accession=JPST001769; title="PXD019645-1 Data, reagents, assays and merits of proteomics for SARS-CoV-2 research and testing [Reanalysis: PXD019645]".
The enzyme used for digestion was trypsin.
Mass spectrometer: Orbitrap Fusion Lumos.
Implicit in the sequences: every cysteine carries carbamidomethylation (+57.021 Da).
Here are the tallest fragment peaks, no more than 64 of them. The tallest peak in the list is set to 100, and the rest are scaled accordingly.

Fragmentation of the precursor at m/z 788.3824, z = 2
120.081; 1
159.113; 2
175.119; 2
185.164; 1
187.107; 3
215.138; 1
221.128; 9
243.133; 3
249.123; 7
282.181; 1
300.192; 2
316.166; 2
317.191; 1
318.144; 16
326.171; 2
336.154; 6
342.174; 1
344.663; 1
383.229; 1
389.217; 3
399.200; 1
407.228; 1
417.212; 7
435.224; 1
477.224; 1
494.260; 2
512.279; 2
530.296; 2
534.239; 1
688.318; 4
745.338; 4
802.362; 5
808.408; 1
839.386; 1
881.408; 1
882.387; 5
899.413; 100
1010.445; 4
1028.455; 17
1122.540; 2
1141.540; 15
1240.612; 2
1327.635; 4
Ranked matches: {"TFSVLEPGGPGGCAAR": "confident, 99%"}
Mods: only the fixed ones; Formula: C67H106N20O22S; Theoretical neutral mass: 1574.7511 Da; Precursor mass error: -0.6 ppm; Intensity explained: 92%; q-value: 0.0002; Precursor neutral mass: 1574.750 Da
Assignments:
120.081; 1 imm. F
159.113; 2 int. SV-CO
175.119; 2 y1
185.164; 1 ?
187.107; 3 int. SV
215.138; 1 int. LE-CO
221.128; 9 a2
243.133; 3 int. LE
249.123; 7 b2
282.181; 1 int. SVL-H2O
300.192; 2 int. SVL
316.166; 2 ?
317.191; 1 y3
318.144; 16 b3-H2O
326.171; 2 ?
336.154; 6 b3
342.174; 1 ?
344.663; 1 ?
383.229; 1 ?
389.217; 3 ?
399.200; 1 ?
407.228; 1 a4
417.212; 7 b4-H2O
435.224; 1 b4
477.224; 1 y4
494.260; 2 ?
512.279; 2 ?
530.296; 2 b5-H2O
534.239; 1 y5
688.318; 4 y7
745.338; 4 y8
802.362; 5 y9
808.408; 1 ?
839.386; 1 ?
881.408; 1 ?
882.387; 5 y10-NH3
899.413; 100 y10
1010.445; 4 y11-H2O
1028.455; 17 y11
1122.540; 2 ?
1141.540; 15 y12
1240.612; 2 y13
1327.635; 4 y14